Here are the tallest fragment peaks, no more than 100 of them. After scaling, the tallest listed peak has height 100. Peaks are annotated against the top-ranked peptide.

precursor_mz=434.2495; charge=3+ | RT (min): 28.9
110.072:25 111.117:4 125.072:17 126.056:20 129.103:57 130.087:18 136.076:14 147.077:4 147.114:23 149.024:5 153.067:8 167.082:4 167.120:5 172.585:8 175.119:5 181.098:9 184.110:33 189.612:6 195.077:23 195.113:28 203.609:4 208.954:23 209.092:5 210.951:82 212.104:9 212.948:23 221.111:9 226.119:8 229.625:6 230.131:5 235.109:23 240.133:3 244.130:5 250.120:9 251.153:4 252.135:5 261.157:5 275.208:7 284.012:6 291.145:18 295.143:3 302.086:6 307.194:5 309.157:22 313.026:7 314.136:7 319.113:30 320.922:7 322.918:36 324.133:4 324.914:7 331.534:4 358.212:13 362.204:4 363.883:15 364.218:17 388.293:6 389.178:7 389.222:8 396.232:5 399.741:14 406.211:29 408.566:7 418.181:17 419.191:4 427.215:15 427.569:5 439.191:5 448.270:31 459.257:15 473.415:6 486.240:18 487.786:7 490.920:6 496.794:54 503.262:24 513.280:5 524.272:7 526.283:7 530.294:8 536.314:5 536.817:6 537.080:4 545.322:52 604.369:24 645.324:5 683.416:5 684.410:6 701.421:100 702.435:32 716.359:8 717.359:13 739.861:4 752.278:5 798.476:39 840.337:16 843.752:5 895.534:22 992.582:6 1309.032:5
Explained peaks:
* 147.11 = y1
* 275.21 = y2
* 388.29 = y3
* 604.37 = y5
* 701.42 = y6
* 798.48 = y7
* 399.74 = y7++
* 895.53 = y8
* 448.27 = y8++
* 992.58 = y9
* 496.79 = y9++
* 331.53 = y9+++
* 545.32 = y10++
* 363.88 = y10+++
* 396.23 = y11+++
* 212.10 = b2
* 309.16 = b3
* 406.21 = b4
* 503.26 = b5
* 129.10 = y1-H2O
* 130.09 = y1-NH3
* 683.42 = y6-H2O
* 487.79 = y9-H2O++
* 536.31 = y10-H2O++
* 195.08 = b2-NH3
* 291.15 = b3-H2O
* 486.24 = b5-NH3
* 184.11 = a2
* 167.12 = internal PP-CO
* 195.11 = internal PP
* 314.14 = internal PSE
* 389.22 = internal PPPP
* 524.27 = internal PPSEL
* 364.22 = y10+++ iso1
* 536.82 = y10-H2O++ iso1
Candidate sequences:
* NPPPPPPSELKK	99%
Molecular formula: C60H97N15O17; Cleavages seen: 10 of 11

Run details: Taxon: Homo sapiens. Precursor fragmentation: HCD.